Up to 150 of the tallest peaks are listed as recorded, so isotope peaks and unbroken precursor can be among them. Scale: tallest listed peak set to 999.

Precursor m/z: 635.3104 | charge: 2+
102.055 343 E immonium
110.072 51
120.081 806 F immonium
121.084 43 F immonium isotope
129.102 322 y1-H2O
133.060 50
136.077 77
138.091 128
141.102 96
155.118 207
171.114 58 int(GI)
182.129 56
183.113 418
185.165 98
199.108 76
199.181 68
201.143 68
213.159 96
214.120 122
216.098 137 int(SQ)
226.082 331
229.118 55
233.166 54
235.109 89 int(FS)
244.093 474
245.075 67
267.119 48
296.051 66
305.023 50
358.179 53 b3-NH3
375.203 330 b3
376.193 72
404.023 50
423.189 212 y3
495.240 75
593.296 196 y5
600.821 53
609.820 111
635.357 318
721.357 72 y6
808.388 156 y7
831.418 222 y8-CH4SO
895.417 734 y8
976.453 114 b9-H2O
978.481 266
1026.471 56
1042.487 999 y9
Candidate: NLFSSQGIM[+15.9949]EK (99%)
Theoretical neutral mass: 1268.6071 Da | Intensity explained: 57% | Bond coverage: 6 of 10 | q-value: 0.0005 | Source protein: Small ribosomal subunit protein bS16 (rpsP, P21474) | Observed mass: 1268.606 Da

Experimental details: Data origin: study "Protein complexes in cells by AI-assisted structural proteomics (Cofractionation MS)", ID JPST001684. Species sampled: Bacillus subtilis subsp. subtilis str. 168. Conditions of this sample: strain: 168. Cleavage enzyme: trypsin. MS/MS acquired on Q Exactive.